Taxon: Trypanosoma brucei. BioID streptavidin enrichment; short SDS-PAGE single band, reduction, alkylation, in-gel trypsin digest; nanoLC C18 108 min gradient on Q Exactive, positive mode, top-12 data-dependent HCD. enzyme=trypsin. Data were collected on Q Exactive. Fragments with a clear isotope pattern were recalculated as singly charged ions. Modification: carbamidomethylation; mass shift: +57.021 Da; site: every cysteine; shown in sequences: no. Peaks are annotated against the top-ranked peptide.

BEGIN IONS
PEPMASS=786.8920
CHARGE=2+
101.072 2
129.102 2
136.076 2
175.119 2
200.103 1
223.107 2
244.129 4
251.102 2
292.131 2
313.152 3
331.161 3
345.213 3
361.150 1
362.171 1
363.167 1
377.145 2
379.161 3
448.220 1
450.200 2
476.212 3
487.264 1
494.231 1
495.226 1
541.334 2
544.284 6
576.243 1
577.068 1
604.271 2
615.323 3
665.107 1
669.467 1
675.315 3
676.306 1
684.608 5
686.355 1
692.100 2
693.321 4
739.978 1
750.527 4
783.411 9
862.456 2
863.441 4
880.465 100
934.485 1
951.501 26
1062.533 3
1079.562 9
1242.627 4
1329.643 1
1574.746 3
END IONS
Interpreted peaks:
y_9	880.47
y_10	951.50
y_11	1079.56
y_8	783.41
y_5	544.28
y_9-NH3	863.44
b_7	693.32
b_3	244.13
y_12	1242.63
y_6	615.32
int. SYQ	379.16
b_7-H2O	675.32
b_4-H2O	313.15
y_11-NH3	1062.53
b_5-H2O	476.21
b_4	331.16
int. YQ	292.13
immonium Y	136.08
immonium Q	101.07
int. SY-CO	223.11
int. SY	251.10
int. SYQA	450.20
y_1	175.12
b_6-H2O	604.27
y_9-H2O	862.46
int. SYQ-H2O	361.15
int. YQA	363.17
y_7	686.36
y_13	1329.64
int. QA	200.10
y_4	487.26
b_5	494.23
Putative peptide: SGVSYQAPPAAGPQSR - 99%
Modifications: none
Monoisotopic mass: 1571.7692 Da
Explained intensity: 87%
Bond coverage: 11 of 15
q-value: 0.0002